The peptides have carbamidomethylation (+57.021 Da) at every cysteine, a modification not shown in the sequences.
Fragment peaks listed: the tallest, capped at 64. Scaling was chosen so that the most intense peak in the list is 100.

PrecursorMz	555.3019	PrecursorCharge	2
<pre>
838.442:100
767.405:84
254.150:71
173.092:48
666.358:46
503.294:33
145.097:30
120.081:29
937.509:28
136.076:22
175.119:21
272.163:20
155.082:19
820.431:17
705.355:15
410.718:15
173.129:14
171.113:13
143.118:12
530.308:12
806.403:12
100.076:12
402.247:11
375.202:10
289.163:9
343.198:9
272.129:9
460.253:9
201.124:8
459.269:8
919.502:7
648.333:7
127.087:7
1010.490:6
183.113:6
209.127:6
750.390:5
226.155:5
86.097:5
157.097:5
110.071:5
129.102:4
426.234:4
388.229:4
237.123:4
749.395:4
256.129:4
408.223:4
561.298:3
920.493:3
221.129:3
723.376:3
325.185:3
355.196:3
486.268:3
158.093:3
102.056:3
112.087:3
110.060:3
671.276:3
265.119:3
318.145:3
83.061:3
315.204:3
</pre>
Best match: ATVATYTINR
Assignment confidence: 99%
Runners-up: n/a
Modified residues: none; Elemental formula: C48H80N14O16; Theoretical neutral mass: 1108.5877 Da; Error: +1.4 ppm; Share of listed intensity explained: 79%; Bond coverage: 8 of 9; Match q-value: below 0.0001; From protein: DUF35 domain-containing protein (FRAAL3492, Q0RK24); Residues: 78-87; Taxon: Frankia alni; Residues the ladder does not order: A1-T2
Peak identities: 175.119 is y1 | 289.163 is y2 | 402.247 is y3 | 503.294 is y4 | 666.358 is y5 | 767.405 is y6 | 838.442 is y7 | 937.509 is y8 | 173.092 is b2 | 272.163 is b3 | 343.198 is b4 | 158.093 is y1-NH3 | 486.268 is y4-NH3 | 749.395 is y6-H2O | 375.202 is y6-H2O 2+ | 820.431 is y7-H2O | 410.718 is y7-H2O 2+ | 919.502 is y8-H2O | 920.493 is y8-NH3 | 460.253 is y8-H2O 2+ | 155.082 is b2-H2O | 254.150 is b3-H2O | 325.185 is b4-H2O | 426.234 is b5-H2O | 145.097 is a2 | 315.204 is a4 | 143.118 is internal-VA-CO | 171.113 is internal-VA | 173.129 is internal-TV-CO | 183.113 is internal-TV-H2O | 201.124 is internal-TV | 237.123 is internal-TY-CO | 265.119 is internal-TY | 86.097 is imm. L/I | 112.087 is imm. R-NH3 | 136.076 is imm. Y
Probable second peptide in the scan: AEHDAFENGYAAVNR (3+, m/z 555.25): 388.229 is y3 | 459.269 is y4 | 530.308 is y5 | 671.276 is b6 | 750.390 is y7

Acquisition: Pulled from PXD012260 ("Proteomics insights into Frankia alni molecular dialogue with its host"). In terms of species, the sample is from Frankia alni ACN14a. Proteins briefly run into SDS-PAGE, excised as a single band, trypsin-digested; peptides analysed by nanoLC-MS/MS on a Q Exactive HF. Recorded for this sample: strain: ACN14a. The peptides come from proteins digested with trypsin.